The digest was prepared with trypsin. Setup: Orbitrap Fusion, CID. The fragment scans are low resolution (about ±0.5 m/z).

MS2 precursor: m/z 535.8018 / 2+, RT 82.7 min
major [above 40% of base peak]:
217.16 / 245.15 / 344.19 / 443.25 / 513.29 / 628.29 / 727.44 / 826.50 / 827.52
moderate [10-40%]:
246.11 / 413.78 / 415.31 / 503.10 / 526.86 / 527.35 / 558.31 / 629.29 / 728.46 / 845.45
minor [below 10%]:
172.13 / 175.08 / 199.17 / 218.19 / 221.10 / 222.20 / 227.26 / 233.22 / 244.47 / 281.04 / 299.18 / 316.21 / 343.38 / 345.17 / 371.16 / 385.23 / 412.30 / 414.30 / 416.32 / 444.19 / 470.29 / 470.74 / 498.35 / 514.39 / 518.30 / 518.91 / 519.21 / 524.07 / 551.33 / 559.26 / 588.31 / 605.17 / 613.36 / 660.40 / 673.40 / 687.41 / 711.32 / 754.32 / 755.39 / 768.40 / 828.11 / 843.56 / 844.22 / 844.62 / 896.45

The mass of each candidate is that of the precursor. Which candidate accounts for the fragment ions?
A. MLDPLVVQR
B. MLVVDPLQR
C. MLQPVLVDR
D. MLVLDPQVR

Choose B, MLVVDPLQR. Matched b and y ions by option: 8 for A, 14 for B, 6 for C and 8 for D.

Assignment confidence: 0.99
What each peak is: [(175.08, "y1"), (217.16, "a2"), (227.26, "b2-H2O"), (245.15, "b2"), (316.21, "a3"), (344.19, "b3"), (413.78, "y7^2"), (415.31, "a4"), (443.25, "b4"), (444.19, "b4 isotope"), (470.29, "y8^2"), (513.29, "y4"), (514.39, "y4 isotope"), (526.86, "precursor-H2O^2"), (558.31, "b5"), (559.26, "b5 isotope"), (628.29, "y5"), (629.29, "y5 isotope"), (727.44, "y6"), (728.46, "y6 isotope"), (768.40, "b7"), (826.50, "y7"), (827.52, "y7 isotope"), (896.45, "b8")]